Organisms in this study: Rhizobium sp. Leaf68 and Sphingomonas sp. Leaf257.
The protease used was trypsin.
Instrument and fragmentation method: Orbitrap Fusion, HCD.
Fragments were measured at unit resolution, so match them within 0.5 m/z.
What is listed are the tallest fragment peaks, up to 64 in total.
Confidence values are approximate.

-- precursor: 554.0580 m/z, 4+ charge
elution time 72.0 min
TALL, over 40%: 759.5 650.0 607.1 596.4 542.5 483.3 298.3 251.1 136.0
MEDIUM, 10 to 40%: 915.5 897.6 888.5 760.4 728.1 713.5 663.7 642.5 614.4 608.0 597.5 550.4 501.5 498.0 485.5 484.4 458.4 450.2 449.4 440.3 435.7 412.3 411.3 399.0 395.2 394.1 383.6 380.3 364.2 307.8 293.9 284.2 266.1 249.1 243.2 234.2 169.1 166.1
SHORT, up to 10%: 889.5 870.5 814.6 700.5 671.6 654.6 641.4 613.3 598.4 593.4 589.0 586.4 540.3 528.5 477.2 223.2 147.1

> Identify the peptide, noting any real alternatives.
  IHILHVTTPAELEYIAQHK | 0.99

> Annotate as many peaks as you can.
m/z 136.0: imm(Y)
m/z 147.1: y1
m/z 223.2: a2
m/z 251.1: b2
m/z 266.1: y2-H2O
m/z 284.2: y2
m/z 307.8: b5²⁺
m/z 364.2: b3
m/z 380.3: y6²⁺
m/z 412.3: y3
m/z 458.4: b8²⁺
m/z 483.3: y4
m/z 484.4: y4+i
m/z 498.0: b9-H2O²⁺
m/z 542.5: b10²⁺
m/z 586.4: a5
m/z 596.4: y5
m/z 597.5: y5+i
m/z 607.1: b11²⁺
m/z 614.4: b5
m/z 650.0: y11²⁺
m/z 663.7: b12²⁺
m/z 700.5: y12²⁺
m/z 713.5: b6
m/z 728.1: b13²⁺
m/z 759.5: y6
m/z 760.4: y6+i
m/z 814.6: b7
m/z 870.5: y7-H2O
m/z 888.5: y7
m/z 889.5: y7+i
m/z 897.6: b8-H2O
m/z 915.5: b8

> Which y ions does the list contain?
y1, y2, y3, y4, y5, y6, y7, y11 and y12.

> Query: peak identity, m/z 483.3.
m/z 483.3 is identified as y4, representing the last 4 residues (AQHK), charge 1+.

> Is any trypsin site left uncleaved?
The peptide contains none.